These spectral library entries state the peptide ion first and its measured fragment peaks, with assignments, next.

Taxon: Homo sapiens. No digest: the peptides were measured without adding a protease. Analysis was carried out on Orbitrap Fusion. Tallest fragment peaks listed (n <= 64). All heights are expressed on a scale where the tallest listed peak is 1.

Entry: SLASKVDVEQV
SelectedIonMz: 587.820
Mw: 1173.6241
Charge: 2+
mz: [84.044, 84.080, 86.096, 101.071, 118.086, 129.102, 136.076, 146.531, 146.539, 146.554, 146.562, 146.570, 146.577, 146.585, 146.592, 146.601, 146.618, 146.626, 146.634, 146.642, 146.650, 146.657, 146.665, 146.672, 146.680, 173.129, 183.113, 201.124, 205.119, 228.135, 229.119, 240.098, 272.161, 473.766, 491.283, 501.268, 529.785, 531.776, 532.226, 543.168, 543.260, 568.350, 571.311, 572.031, 578.816, 631.518, 666.555, 701.388, 774.445, 786.402, 800.455, 857.441, 861.788, 903.482, 929.500, 933.492, 957.492, 970.527, 974.522, 1057.556, 1157.619, 1174.637, 1175.421, 1176.035]
intensity: [0.03, 0.04, 0.08, 0.04, 0.03, 0.09, 0.04, 0.02, 0.02, 0.03, 0.03, 0.03, 0.04, 0.04, 0.06, 0.13, 0.27, 0.14, 0.07, 0.04, 0.04, 0.03, 0.02, 0.03, 0.03, 0.42, 0.03, 0.20, 0.02, 0.07, 0.05, 0.02, 0.05, 0.03, 0.08, 0.04, 0.04, 0.06, 0.03, 0.04, 0.04, 0.02, 0.03, 0.02, 0.04, 0.02, 0.02, 0.05, 0.02, 0.02, 0.14, 0.09, 0.02, 0.11, 0.16, 0.02, 0.05, 0.03, 0.37, 0.44, 0.13, 1.00, 0.06, 0.07]
label: ["immonium E-18", "immonium K-17", "immonium L/I", "immonium Q", "y1", null, null, null, null, null, null, null, null, null, null, null, null, null, null, null, null, null, null, null, null, "a2", "b2-18", "b2", null, "y2-18", "y2-17", null, "b3", null, null, null, null, null, null, null, null, "b6-18", null, null, "precursor-18^2+", null, null, "b7", null, null, "b8", null, null, "y8", "b9", null, "y9-17", null, "y9", "b10", null, "precursor", null, null]
Confidence: confident

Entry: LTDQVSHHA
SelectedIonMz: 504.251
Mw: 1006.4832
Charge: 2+
mz: [86.096, 110.071, 129.102, 142.122, 154.086, 167.055, 172.096, 173.484, 187.144, 197.129, 215.139, 227.114, 244.092, 263.160, 288.191, 299.062, 345.140, 416.037, 418.996, 419.268, 451.205, 495.744, 550.273, 599.116, 661.303, 678.334, 719.052, 746.468, 793.357, 837.527, 894.405, 1007.490]
intensity: [0.07, 0.04, 0.02, 0.02, 0.01, 0.02, 0.03, 0.03, 0.03, 0.01, 0.02, 0.04, 0.01, 0.02, 0.01, 0.04, 0.01, 0.02, 0.02, 0.02, 0.03, 0.01, 0.01, 0.07, 0.01, 0.02, 0.01, 0.02, 0.06, 0.02, 0.03, 1.00]
label: ["immonium L/I", "immonium H", null, null, null, null, null, null, "a2", "b2-18", "b2", "y2", null, null, null, null, "int. TDQ", null, null, null, "y4", null, "y5", null, "y6-17", "y6", null, null, "y7", null, "y8", "precursor"]
Confidence: confident

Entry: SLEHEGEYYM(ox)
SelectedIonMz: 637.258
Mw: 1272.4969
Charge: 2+
mz: [110.071, 129.102, 136.075, 149.027, 166.053, 173.128, 173.478, 173.487, 265.118, 267.108, 329.117, 439.231, 453.170, 467.225, 492.180, 540.730, 568.275, 579.716, 596.267, 605.256, 619.254, 634.939, 650.883, 664.845, 703.384, 754.335, 782.332, 917.401, 945.395, 1073.389, 1108.458, 1135.579, 1192.488, 1255.496, 1257.610, 1273.504, 1273.635]
intensity: [0.05, 0.01, 0.08, 0.01, 0.15, 0.02, 0.01, 0.02, 0.02, 0.03, 0.08, 0.01, 0.01, 0.02, 0.02, 0.01, 0.02, 0.01, 0.03, 0.03, 0.01, 0.02, 0.02, 0.01, 0.01, 0.02, 0.13, 0.03, 0.20, 0.02, 0.20, 0.01, 0.05, 0.05, 0.01, 1.00, 0.10]
label: ["immonium H", null, "immonium Y", null, "y1", "a2", null, null, "y2-64", null, "y2", "a4", "int. EHEG", "b4", "y3", null, "a5", null, "b5", "precursor-64^2+", null, null, null, null, null, "a7", "b7", "a8", "b8", "y8", "b9", null, null, null, null, "precursor", null]
Confidence: confident

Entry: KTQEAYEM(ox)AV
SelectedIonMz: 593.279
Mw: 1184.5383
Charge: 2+
mz: [91.057, 118.086, 129.102, 136.075, 149.045, 167.055, 173.478, 173.488, 189.123, 221.084, 230.113, 239.095, 259.075, 268.978, 277.085, 285.010, 299.062, 303.020, 336.158, 339.040, 344.976, 355.070, 371.102, 373.081, 396.258, 415.037, 418.995, 465.201, 487.252, 489.055, 525.734, 558.289, 561.278, 575.765, 576.744, 577.128, 628.268, 690.951, 721.355, 850.396, 997.433, 1068.470, 1185.547]
intensity: [0.06, 0.01, 0.02, 0.02, 0.01, 0.05, 0.02, 0.02, 0.02, 0.03, 0.01, 0.16, 0.02, 0.03, 0.01, 0.23, 0.21, 0.04, 0.02, 0.01, 0.03, 1.00, 0.06, 0.19, 0.01, 0.04, 0.07, 0.02, 0.02, 0.02, 0.01, 0.04, 0.02, 0.01, 0.01, 0.03, 0.01, 0.01, 0.05, 0.06, 0.13, 0.16, 0.54]
label: [null, "y1", null, "immonium Y", null, null, null, null, "y2", null, null, null, null, null, null, null, null, null, "y3", null, null, null, null, null, null, null, null, "y4", "b4", null, "b9-18^2+", "b5", "precursor-64^2+", null, null, null, "y5", null, "b6", "b7", "b8", "b9", "precursor"]
Confidence: confident

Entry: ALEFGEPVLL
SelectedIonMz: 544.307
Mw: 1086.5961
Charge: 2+
mz: [86.097, 120.081, 132.103, 133.086, 157.134, 169.135, 173.486, 177.055, 185.130, 187.073, 197.130, 199.182, 227.104, 227.177, 233.167, 243.136, 245.188, 261.162, 268.167, 284.126, 285.113, 310.122, 310.214, 314.174, 328.132, 334.142, 394.703, 414.712, 441.311, 449.163, 463.185, 478.723, 478.761, 479.174, 497.184, 510.294, 513.278, 527.229, 535.305, 619.309, 630.335, 643.345, 647.309, 719.702, 729.347, 744.357, 747.314, 772.392, 774.443, 781.307, 799.322, 817.335, 826.498, 828.418, 843.344, 843.431, 859.386, 860.391, 955.460, 956.514, 973.478, 1043.508, 1069.517, 1086.559]
intensity: [0.72, 0.13, 0.13, 0.02, 0.07, 0.03, 0.04, 0.02, 0.06, 0.03, 0.03, 0.12, 0.02, 0.06, 0.06, 0.02, 0.16, 0.04, 0.02, 0.02, 0.02, 0.03, 0.02, 0.05, 0.02, 0.03, 0.02, 0.05, 0.11, 0.02, 0.02, 0.02, 0.06, 0.04, 0.02, 0.02, 0.06, 0.05, 0.02, 0.02, 0.02, 0.02, 0.19, 0.02, 0.03, 0.04, 0.02, 0.03, 0.04, 0.02, 0.03, 0.03, 0.03, 0.21, 0.02, 0.31, 0.08, 0.24, 0.02, 0.25, 0.14, 0.07, 0.08, 1.00]
label: ["immonium L/I", "immonium F", "y1", null, "a2", "int. PV-28", null, null, "b2", "int. GE", "int. PV", null, "int. EP", "y2-18", null, "int. LE", "y2", null, null, "int. GEP", null, null, "int. PVL", "b3", null, "int. EFG", null, null, "y4", null, "int. EFGE", null, null, null, null, null, null, null, "precursor-18^2+", "a6", null, null, "b6", null, null, "b7", null, null, "y7", null, null, null, null, null, null, "b8", null, null, null, "b9", null, null, null, null]
Confidence: confident